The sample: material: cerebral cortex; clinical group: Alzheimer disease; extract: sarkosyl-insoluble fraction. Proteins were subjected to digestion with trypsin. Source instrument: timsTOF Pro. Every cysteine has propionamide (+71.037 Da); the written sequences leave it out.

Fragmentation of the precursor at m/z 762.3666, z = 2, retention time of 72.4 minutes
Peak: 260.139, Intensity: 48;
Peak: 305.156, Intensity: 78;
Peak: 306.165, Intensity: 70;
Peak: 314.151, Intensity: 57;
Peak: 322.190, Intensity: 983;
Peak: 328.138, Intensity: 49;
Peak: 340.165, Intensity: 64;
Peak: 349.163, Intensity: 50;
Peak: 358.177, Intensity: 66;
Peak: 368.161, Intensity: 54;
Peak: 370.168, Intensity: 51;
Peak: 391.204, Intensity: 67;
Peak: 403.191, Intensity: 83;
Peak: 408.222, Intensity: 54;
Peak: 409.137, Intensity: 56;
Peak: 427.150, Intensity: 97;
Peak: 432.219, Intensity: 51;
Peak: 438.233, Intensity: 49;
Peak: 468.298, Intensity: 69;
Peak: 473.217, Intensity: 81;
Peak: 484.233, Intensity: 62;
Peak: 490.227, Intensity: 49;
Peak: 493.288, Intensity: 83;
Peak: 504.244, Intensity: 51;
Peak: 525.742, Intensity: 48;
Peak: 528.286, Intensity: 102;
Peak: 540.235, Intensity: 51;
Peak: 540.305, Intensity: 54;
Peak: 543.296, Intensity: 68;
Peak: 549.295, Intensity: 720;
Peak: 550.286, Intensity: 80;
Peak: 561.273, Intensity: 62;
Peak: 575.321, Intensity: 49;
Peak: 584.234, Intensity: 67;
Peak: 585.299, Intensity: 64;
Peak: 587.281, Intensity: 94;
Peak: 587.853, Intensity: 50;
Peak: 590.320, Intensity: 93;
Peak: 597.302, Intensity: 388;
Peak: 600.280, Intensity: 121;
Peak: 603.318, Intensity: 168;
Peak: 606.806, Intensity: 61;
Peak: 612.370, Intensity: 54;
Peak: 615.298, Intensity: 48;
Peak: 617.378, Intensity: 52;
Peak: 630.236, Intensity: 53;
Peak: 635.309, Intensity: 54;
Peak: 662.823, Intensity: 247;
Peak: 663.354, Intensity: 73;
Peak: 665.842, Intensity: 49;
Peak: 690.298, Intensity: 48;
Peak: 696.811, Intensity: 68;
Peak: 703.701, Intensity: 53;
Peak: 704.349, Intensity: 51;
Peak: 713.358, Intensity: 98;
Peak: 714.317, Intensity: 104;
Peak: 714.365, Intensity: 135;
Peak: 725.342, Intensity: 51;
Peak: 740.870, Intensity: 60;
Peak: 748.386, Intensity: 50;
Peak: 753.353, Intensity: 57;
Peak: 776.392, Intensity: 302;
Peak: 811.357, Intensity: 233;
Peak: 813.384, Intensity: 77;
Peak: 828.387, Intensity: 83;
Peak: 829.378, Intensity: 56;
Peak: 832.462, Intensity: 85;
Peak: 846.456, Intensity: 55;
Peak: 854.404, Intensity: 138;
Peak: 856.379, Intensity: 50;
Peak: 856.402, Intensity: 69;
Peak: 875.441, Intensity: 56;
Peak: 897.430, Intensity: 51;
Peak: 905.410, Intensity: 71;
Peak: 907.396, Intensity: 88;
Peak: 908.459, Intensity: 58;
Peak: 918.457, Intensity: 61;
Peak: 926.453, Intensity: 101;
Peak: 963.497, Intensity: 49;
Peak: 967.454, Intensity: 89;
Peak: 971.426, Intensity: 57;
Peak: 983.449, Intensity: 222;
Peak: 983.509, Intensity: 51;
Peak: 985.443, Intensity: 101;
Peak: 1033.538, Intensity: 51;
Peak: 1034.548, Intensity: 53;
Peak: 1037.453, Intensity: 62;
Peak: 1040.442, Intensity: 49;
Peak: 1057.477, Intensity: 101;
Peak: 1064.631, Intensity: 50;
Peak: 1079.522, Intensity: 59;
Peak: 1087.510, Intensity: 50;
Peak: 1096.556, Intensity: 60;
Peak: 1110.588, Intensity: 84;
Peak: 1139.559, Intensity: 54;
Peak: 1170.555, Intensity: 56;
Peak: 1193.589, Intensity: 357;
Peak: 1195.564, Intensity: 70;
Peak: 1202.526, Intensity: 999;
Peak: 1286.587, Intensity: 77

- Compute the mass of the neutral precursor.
  From (m/z − 1.00728) × 2 we get 1522.719 Da.

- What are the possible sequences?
  (-17.03)-QAEDIRDIYDFR
Probability correct: 99%
Lower-ranked matches: none close

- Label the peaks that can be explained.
  y2-NH3 = 305.156, y2 = 322.190, b4-H2O = 409.137, b4 = 427.150, y7-NH3^2 = 484.233, b5 = 540.235, y8^2 = 549.295, y4 = 600.280, y9^2 = 606.806, y10-NH3^2 = 662.823, y5 = 713.358, p-H2O^2 = 753.353, b7 = 811.357, y6 = 828.387, y7-NH3 = 967.454, b9 = 1087.510, y9-NH3 = 1195.564, b10 = 1202.526

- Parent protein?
  Calcium/calmodulin-dependent protein kinase type 1 (CAMK1, Q14012), residues 12 to 23.

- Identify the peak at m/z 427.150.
  At m/z 427.150: b4, corresponding to the first 4 residues (QAED), charge 1+.

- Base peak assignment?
  Peak m/z 1202.526 -> b10: the first 10 residues (QAEDIRDIYD), charge 1+.